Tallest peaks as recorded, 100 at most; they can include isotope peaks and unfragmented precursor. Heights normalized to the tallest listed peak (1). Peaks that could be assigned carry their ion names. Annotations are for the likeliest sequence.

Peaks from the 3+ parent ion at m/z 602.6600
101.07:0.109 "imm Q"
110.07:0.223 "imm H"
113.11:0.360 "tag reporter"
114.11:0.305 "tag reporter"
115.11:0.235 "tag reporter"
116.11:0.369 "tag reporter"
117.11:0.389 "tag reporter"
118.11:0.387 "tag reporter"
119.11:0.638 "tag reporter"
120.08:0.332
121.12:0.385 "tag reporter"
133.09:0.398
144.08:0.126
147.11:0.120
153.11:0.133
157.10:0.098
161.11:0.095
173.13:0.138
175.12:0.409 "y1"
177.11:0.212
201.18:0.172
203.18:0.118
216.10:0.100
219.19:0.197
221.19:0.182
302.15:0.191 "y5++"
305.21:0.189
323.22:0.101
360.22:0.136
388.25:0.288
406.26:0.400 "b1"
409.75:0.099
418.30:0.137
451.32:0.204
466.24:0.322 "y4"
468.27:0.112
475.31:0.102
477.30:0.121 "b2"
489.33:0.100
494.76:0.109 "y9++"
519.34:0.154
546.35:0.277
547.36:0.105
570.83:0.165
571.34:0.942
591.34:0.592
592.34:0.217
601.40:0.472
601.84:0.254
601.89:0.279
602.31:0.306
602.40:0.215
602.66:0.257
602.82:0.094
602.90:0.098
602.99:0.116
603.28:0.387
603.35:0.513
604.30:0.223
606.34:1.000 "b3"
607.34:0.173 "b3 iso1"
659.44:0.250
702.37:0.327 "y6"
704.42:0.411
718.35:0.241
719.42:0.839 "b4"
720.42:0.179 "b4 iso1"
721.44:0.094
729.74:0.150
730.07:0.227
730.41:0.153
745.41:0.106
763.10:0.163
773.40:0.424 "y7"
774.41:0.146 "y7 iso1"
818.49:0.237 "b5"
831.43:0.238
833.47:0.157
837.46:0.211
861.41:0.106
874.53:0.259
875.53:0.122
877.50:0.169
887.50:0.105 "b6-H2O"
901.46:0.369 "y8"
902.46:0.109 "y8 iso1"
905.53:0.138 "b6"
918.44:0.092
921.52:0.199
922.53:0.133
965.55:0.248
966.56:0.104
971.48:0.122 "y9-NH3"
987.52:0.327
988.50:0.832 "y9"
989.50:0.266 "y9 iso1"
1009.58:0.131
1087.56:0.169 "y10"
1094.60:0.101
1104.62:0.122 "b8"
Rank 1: [iTRAQ8plex]-TAELVSQAVHSGFR 99%
Formula: C72[13C]7H128N23[15N]O24
Error: -8.7 ppm
Explained intensity: 43%
Backbone bonds with an ion: 11 of 13
From protein: NADP-dependent oxidoreductase domain-containing protein (PHATRDRAFT_42736, B7FPC8)
Species: Phaeodactylum tricornutum
Observed mass: 1804.958 Da
Order not shown by the fragments: S11-F13

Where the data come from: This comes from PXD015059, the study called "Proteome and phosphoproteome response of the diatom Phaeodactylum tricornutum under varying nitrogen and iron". Species sampled: Phaeodactylum tricornutum. The sample: material: cells. Peptides were generated by digestion with trypsin. Tandem mass spectra were obtained on LTQ Orbitrap Velos.